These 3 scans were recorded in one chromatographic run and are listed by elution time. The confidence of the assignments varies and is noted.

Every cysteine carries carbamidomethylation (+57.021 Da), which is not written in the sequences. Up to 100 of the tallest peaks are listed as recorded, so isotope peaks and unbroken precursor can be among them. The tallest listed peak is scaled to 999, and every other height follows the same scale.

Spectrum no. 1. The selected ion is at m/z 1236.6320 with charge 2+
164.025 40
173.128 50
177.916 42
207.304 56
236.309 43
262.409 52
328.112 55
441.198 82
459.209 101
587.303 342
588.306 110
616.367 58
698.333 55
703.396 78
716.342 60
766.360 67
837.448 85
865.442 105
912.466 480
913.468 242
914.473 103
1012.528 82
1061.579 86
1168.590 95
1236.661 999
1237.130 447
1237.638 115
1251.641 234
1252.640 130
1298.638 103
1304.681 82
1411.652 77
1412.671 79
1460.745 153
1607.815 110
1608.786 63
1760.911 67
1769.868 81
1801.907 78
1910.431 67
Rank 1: TVEEVLGHFGVNESTGLSLEQVK
Conf.: 0.90
Mods: none; Theoretical neutral mass: 2471.2544 Da; Organism: Homo sapiens; Order not fixed by the main ion series: T1-E4, V5-L6, G7-H8, G10-V11, N12-E13, S14-L17, L19-K23
Ions assigned: y11-17(2+) at 587.303, y14 at 1460.745, y15 at 1607.815, b8 at 865.442, b4 at 459.209, b11 at 1168.590, y10 at 1061.579, a8 at 837.448, b9 at 1012.528, b4-18 at 441.198, y12 at 1304.681, b17 at 1769.868, y6 at 703.396, y17 at 1801.907, y5 at 616.367, a2 at 173.128

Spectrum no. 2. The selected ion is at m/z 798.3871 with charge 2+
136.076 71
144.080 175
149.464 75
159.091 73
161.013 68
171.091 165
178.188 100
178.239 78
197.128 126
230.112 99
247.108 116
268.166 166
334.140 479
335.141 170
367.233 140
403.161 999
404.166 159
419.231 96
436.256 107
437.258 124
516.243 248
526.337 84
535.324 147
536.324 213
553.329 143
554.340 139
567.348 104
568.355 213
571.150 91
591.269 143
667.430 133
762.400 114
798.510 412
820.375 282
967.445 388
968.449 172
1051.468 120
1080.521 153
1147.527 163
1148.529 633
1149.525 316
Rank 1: (pyro)-QYQLLFTQGSGENK
Conf.: 0.90
Mods: cyclisation to pyroglutamate on the N-terminus; Theoretical neutral mass: 1594.7627 Da; Organism: Homo sapiens; Order not fixed by the main ion series: Q1-Q3, T7-Q8, G9-K14
Ions assigned: b3 at 403.161, y9 at 967.445, y8 at 820.375, b4 at 516.243, y9 isotope at 968.449, b3 isotope at 404.166, y10 at 1080.521, y6 at 591.269, a2 at 247.108, Imm-Y at 136.076

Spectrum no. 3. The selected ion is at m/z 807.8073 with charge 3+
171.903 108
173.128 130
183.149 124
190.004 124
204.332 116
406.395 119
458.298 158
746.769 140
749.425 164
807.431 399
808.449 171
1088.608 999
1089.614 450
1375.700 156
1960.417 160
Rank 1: KLAPPLVTLLSAEPELQYVALR
Conf.: 0.60
Not ruled out: anything else [0.40]
Ions assigned: y9 at 1088.608, y9 isotope at 1089.614, y6 at 749.425, b9-18(2+) at 458.298, y12 at 1375.700

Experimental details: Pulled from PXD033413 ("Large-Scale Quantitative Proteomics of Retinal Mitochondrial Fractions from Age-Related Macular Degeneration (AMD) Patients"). Material from Homo sapiens was analysed. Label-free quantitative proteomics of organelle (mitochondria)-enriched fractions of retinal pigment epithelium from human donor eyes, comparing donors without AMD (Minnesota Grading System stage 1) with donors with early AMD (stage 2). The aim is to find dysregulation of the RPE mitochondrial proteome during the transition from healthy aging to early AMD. Recorded for this sample: material: retinal pigment epithelium, organelle-enriched fraction; clinical group: no AMD (Minnesota Grading System stage 1). Enzymatic digestion was performed using trypsin. Acquisition instrument: Orbitrap Fusion Lumos.